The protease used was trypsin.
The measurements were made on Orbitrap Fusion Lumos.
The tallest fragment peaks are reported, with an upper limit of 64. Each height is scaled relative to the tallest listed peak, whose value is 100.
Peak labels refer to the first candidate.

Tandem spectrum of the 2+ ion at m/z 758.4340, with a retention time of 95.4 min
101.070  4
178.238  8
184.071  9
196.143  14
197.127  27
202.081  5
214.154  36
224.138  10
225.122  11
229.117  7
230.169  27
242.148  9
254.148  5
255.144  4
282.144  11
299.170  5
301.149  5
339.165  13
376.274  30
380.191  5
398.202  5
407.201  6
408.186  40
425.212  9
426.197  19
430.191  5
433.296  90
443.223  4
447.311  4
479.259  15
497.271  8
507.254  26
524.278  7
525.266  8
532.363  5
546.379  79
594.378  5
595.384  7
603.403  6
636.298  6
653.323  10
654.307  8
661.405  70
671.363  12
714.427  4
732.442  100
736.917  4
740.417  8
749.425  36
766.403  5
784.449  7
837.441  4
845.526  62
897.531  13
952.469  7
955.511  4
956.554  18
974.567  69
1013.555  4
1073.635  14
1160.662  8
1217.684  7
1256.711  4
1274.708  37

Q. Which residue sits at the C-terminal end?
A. That is lysine (K).

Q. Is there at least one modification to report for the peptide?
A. Yes, this peptide carries a TMT 6/10/11-plex tag on K13.

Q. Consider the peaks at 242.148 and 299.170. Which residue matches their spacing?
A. Subtraction gives 57.022, which matches the residue mass of glycine (G) (57.021).

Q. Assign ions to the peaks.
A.
376.274 y1
433.296 y2
546.379 y3
661.405 y4
732.442 y5
845.526 y6
974.567 y7
1073.635 y8
1160.662 y9
1217.684 y10
1274.708 y11
242.148 b2
299.170 b3
443.223 b5
714.427 y5-H2O
956.554 y7-H2O
224.138 b2-H2O
225.122 b2-NH3
282.144 b3-NH3
339.165 b4-NH3
425.212 b5-H2O
426.197 b5-NH3
524.278 b6-H2O
525.266 b6-NH3
653.323 b7-H2O
654.307 b7-NH3
766.403 b8-H2O
837.441 b9-H2O
952.469 b10-H2O
101.070 a1
214.154 a2
749.425 precursor-H2O^2+
184.071 int. GGS-H2O
202.081 int. GGS
229.117 int. VE
301.149 int. GGSV
230.169 whole tag

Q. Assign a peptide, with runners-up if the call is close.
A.
1. QLGGSVELADIGK[TMT6plex] (prob. 0.99)

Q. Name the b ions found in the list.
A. b2, b3 and b5.

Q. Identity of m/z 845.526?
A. mz=845.526; ion=y6; description=the last 6 residues (LADIGK), charge 1+

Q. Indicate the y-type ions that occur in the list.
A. y1, y2, y3, y4, y5, y6, y7, y8, y9, y10 and y11.